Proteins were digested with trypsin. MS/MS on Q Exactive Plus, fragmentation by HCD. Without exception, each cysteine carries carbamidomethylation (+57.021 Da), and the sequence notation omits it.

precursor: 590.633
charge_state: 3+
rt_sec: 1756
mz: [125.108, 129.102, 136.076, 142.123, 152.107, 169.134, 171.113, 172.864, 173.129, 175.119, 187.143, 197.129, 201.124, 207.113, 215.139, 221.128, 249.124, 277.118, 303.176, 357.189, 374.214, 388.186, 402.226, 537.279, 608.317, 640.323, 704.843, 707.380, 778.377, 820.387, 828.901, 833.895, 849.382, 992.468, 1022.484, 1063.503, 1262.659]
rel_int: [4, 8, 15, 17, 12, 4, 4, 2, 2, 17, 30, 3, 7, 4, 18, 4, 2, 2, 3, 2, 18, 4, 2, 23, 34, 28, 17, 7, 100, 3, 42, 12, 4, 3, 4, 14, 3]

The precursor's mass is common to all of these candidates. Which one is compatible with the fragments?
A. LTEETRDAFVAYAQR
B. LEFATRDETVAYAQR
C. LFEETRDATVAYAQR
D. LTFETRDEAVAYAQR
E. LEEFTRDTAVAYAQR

D

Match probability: 0.99
Peaks accounted for:
175.119  y1
303.176  y2
374.214  y3
537.279  y4
608.317  y5
707.380  y6
1022.484  y9
640.323  y11(2+)
704.843  y12(2+)
778.377  y13(2+)
828.901  y14(2+)
215.139  b2
992.468  b8
1063.503  b9
357.189  y3-17
820.387  y14-17(2+)
197.129  b2-18
187.143  a2
171.113  internal-AV
221.128  internal-TF-28
249.124  internal-TF
277.118  internal-FE
136.076  imm(Y)